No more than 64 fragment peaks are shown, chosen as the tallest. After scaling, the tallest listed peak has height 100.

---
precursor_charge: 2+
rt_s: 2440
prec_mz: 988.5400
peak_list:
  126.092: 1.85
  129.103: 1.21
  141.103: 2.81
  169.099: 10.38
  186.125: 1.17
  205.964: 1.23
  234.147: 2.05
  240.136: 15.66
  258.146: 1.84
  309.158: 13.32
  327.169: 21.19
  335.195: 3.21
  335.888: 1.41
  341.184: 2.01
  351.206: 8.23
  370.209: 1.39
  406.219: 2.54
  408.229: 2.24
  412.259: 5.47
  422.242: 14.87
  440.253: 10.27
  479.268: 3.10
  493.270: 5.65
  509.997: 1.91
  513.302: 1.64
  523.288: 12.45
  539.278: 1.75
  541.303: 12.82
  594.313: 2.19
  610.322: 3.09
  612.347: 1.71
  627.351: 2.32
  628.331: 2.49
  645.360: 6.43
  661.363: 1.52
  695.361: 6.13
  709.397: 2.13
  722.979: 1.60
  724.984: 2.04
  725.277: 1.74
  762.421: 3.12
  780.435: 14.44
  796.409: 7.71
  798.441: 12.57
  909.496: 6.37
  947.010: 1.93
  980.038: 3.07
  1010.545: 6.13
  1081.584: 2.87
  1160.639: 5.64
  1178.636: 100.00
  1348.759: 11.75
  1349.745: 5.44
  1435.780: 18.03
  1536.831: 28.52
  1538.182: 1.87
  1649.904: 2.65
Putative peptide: PAASITSK(ac)PATLTTTSATSK - 99%
Mods: acetylation on K8; Molecular formula: C84H146N22O32; Theoretical neutral mass: 1975.0474 Da; Matched intensity: 81%; Backbone bonds with an ion: 16 of 19; From protein: BUB3-interacting and GLEBS motif-containing protein ZNF207 (ZNF207, O43670); Protein's organism: Homo sapiens; Neutral mass: 1975.065 Da; Order not shown by the fragments: P1-A2, S16-A17, S19-K20
Peak identities: 234.15 -> y2 +SK | 335.20 -> y3 +T | 493.27 -> y5 +SA | 594.31 -> y6 +T | 695.36 -> y7 +T | 796.41 -> y8 +T | 909.50 -> y9 +L | 1010.55 -> y10 +T | 1081.58 -> y11 +A | 1178.64 -> y12 +P | 1435.78 -> y14 +SK(ac) | 1536.83 -> y15 +T | 1649.90 -> y16 +I | 169.10 -> b2 +PA | 240.14 -> b3 +A | 327.17 -> b4 +S | 440.25 -> b5 +I | 541.30 -> b6 +T | 628.33 -> b7 +S | 798.44 -> b8 +K(ac) | 129.10 -> y1-H2O | 309.16 -> b4-H2O | 422.24 -> b5-H2O | 523.29 -> b6-H2O | 610.32 -> b7-H2O | 780.44 -> b8-H2O | 141.10 -> a2 | 412.26 -> a5 | 258.15 -> internal SK(ac) | 126.09 -> K(ac)-NH3 immonium

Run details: The sample comes from Homo sapiens. Enzyme used for proteolysis: trypsin. Ion dissociation was performed by HCD.